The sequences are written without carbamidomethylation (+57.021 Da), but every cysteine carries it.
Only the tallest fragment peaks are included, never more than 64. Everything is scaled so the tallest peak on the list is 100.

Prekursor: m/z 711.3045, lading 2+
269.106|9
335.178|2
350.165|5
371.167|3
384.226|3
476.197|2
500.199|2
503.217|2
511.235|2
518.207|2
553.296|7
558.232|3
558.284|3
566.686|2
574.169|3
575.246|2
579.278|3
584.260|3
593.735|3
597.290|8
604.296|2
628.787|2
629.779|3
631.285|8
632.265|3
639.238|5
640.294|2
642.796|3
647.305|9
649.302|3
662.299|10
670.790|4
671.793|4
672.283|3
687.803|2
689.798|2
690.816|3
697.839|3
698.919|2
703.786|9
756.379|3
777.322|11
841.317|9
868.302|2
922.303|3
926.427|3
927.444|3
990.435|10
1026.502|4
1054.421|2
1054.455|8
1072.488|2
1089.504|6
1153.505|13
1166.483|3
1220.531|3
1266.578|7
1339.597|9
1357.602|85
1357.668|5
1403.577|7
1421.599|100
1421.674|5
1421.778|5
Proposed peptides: {"HMVNVDM[Oxidation]MM[Oxidation]GPK": 0.40, "HMVNVDMM[Oxidation]M[Oxidation]GPK": 0.30, "HMVNVDM[Oxidation]M[Oxidation]MGPK": 0.20}
Precursor neutral mass: 1420.594 Da
Fragment ions, assuming the first: 269.106 b2+ | 350.165 b3-H2O+ | 384.226 y4-CH4SO+ | 662.299 y6-CH4SO+ | 777.322 y7-CH4SO+ | 841.317 y7+ | 990.435 y9-CH4SO+ | 1054.421 y9+ | 1089.504 y10-CH4SO+ | 1153.505 y10+ | 1421.599 parent+

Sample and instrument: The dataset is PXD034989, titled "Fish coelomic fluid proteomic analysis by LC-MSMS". The protease used was trypsin. For these measurements the instrument was timsTOF Pro.